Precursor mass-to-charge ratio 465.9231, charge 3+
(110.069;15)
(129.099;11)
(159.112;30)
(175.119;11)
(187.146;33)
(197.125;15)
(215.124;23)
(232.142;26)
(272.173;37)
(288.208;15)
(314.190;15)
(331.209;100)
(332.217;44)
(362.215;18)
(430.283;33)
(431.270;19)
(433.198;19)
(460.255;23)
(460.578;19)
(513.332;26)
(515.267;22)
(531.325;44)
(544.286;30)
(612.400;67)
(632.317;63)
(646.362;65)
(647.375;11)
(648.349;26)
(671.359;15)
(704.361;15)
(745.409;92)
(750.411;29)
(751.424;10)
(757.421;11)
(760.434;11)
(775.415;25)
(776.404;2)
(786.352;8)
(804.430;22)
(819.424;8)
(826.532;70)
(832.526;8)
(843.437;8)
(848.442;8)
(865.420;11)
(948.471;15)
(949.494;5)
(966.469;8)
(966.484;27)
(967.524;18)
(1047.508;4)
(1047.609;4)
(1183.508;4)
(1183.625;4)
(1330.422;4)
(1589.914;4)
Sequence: KIHEELDTVVGR
Est. probability: 0.99
Also possible: none in contention
Calculated monoisotopic mass: 1394.7518 Da
Precursor mass error: -3.1 ppm
Share of listed intensity explained: 41%
Backbone bonds with an ion: 6 of 11
Neutral mass: 1394.747 Da
Annotated peaks: imm H = 110.069 | y1 = 175.119 | y2 = 232.142 | y3-NH3 = 314.190 | y3 = 331.209 | y3 13C = 332.217 | b3-NH3 = 362.215 | y4 = 430.283 | parent-NH3(3+) = 460.255 | y5-H2O = 513.332 | y5 = 531.325 | y6 = 646.362 | y6 13C = 647.375 | b6 = 750.411 | b6 13C = 751.424 | b7-NH3 = 848.442 | b7 = 865.420 | b8-H2O = 948.471 | b8-NH3 = 949.494 | b8 = 966.484

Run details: Enzymatic digestion was performed using trypsin.